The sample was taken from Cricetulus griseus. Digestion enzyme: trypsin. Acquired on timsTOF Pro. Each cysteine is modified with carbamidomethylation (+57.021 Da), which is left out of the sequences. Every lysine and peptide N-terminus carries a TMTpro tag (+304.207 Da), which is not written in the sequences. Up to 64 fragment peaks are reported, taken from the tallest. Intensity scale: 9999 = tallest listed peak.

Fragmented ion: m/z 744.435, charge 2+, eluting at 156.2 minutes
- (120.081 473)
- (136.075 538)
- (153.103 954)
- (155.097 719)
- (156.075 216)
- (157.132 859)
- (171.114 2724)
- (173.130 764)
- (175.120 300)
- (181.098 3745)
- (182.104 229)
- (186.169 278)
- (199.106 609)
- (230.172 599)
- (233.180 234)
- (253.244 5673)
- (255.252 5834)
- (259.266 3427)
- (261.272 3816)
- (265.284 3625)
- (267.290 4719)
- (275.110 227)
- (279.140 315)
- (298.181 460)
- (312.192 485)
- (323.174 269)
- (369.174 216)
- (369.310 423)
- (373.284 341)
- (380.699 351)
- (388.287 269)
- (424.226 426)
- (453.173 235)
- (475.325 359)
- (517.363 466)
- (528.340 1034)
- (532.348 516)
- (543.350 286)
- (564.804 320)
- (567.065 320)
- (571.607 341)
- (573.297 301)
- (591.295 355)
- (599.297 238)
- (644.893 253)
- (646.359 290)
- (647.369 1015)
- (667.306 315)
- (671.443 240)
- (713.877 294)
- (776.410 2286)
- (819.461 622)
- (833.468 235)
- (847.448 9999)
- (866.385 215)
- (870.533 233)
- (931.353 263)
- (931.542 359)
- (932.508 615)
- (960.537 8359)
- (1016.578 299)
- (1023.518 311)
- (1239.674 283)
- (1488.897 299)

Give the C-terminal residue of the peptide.
That is valine (V).

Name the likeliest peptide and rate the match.
1. GIGDEALPTVLV: almost certain

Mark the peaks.
528.340 y5 | 475.325 b2 | 532.348 b3 | 647.369 b4 | 776.410 b5 | 847.448 b6 | 960.537 b7 | 1239.674 b10-H2O | 312.192 int. LPT

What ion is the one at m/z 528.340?
m/z 528.340 is identified as y5, representing the last 5 residues (PTVLV), charge 1+.

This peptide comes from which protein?
Procollagen-lysine,2-oxoglutarate 5-dioxygenase 1 (H671_2g5902, A0A061II70), residues 135 to 146 (not unique: other genes encoding it, 2).

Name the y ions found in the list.
y5.

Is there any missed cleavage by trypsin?
No missed cleavages.